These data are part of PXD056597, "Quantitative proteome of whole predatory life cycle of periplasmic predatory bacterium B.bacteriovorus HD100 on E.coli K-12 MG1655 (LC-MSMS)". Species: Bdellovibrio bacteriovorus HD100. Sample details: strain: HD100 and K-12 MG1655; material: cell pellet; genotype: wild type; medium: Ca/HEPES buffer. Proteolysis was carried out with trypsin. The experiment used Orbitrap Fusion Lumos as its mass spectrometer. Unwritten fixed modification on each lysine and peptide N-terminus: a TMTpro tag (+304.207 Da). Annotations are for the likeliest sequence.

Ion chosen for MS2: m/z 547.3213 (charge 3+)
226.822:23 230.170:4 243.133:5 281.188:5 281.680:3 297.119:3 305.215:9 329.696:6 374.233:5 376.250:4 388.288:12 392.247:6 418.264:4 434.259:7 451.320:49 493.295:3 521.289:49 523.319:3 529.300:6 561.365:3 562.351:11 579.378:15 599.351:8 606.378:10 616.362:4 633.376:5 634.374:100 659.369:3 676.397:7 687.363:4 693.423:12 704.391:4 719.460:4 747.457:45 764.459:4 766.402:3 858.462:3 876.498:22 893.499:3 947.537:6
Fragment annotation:
- 451.320: y1+
- 579.378: y2+
- 693.423: y3+
- 764.459: y4+
- 893.499: y5+
- 392.247: b1+
- 521.289: b2+
- 634.374: b3+
- 747.457: b4+
- 876.498: b5+
- 947.537: b6+
- 561.365: y2-H2O+
- 562.351: y2-NH3+
- 281.680: y2-NH3++
- 676.397: y3-NH3+
- 616.362: b3-H2O+
- 493.295: a2+
- 606.378: a3+
- 719.460: a4+
- 243.133: internal-EL
- 305.215: tag ion
Proposed peptide: SELLEANQK (confident)
Molecular formula: C59[13C]14H124N14[15N]4O23; Precursor mass error: -1.0 ppm; Share of listed intensity explained: 77%; From protein: histidine kinase (Bd3750, Q6MH15); Position in protein: 228-236; Precursor neutral mass: 1638.942 Da